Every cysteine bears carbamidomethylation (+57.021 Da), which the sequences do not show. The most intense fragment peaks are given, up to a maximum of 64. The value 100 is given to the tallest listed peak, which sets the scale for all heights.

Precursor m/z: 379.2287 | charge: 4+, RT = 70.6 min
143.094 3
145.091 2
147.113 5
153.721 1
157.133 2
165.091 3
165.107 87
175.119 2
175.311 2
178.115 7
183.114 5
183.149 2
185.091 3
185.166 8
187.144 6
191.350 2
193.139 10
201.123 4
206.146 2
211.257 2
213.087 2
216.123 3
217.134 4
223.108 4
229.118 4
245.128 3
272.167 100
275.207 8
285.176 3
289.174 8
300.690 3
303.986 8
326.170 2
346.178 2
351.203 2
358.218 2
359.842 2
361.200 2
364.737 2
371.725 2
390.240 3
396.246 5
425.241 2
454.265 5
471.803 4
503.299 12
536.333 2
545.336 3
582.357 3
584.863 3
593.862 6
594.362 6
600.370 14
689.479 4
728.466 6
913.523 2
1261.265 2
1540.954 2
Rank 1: VLDPFTIKPLDKK
Confidence: very strong, 99%
Monoisotopic mass: 1512.8916 Da
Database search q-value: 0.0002
From protein: Transketolase (TKT, Q6B855)
Species: Bos taurus
Explained peaks: 147.11 = y_1; 275.21 = y_2; 390.24 = y_3; 600.37 = y_5; 300.69 = y_5(2+); 728.47 = y_6; 364.74 = y_6(2+); 471.80 = y_8(2+); 545.34 = y_9(2+); 593.86 = y_10(2+); 396.25 = y_10(3+); 425.24 = b_4; 582.36 = y_5-H2O; 536.33 = y_9-H2O(2+); 584.86 = y_10-H2O(2+); 185.17 = a_2; 594.36 = y_10(2+) isotope

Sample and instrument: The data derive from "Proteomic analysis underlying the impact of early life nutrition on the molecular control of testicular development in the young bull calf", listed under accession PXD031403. The origin of the sample is Bos taurus. Digestion of the proteins employed trypsin. The peptide ions were fragmented by HCD; the mass spectrometer was Q Exactive.